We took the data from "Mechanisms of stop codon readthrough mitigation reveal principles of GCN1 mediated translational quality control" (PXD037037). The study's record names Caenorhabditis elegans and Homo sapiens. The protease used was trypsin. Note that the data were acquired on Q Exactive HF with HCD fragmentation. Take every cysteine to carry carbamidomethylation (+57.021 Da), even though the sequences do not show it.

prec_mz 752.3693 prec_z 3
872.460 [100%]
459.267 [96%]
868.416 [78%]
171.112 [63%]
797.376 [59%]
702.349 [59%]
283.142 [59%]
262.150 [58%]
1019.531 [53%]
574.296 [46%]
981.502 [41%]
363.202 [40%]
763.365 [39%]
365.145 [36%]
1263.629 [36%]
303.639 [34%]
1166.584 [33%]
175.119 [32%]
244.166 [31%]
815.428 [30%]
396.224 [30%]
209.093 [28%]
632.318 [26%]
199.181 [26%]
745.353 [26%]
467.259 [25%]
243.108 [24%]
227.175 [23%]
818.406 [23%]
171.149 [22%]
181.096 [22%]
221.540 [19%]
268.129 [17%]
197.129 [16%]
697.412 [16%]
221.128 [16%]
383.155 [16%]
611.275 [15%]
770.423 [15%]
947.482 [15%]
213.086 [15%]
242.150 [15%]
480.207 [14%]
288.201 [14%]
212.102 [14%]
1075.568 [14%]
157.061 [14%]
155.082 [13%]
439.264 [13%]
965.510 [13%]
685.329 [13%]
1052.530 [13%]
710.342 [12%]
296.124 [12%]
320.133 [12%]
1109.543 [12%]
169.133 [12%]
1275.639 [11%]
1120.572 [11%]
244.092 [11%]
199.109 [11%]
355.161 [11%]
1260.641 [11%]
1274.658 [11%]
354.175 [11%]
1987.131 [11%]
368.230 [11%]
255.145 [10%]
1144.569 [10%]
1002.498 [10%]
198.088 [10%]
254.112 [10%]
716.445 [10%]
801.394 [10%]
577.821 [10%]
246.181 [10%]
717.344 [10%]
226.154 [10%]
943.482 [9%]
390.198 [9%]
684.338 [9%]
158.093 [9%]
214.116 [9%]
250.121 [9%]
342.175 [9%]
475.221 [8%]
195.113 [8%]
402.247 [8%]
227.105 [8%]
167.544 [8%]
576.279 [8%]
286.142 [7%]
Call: EPSSPPPAPTSSTFGLQDGNLR
Confidence in the match: 0.99
Explained intensity: 34%
Bonds covered: 12 of 21
Protein match: MICOS complex subunit MIC25 (CHCHD6, Q9BRQ6)
Taxon: Homo sapiens
Observed mass: 2254.086 Da
Fragment assignments: 175.12: y1, 288.20: y2, 402.25: y3, 459.27: y4, 574.30: y5, 702.35: y6, 815.43: y7, 872.46: y8, 1019.53: y9, 1120.57: y10, 227.11: b2, 763.37: b8, 158.09: y1-NH3, 684.34: y6-H2O, 685.33: y6-NH3, 1002.50: y9-NH3, 209.09: b2-H2O, 296.12: b3-H2O, 383.16: b4-H2O, 480.21: b5-H2O, 745.35: b8-H2O, 199.11: a2, 286.14: a3, 363.20: int(PPPA)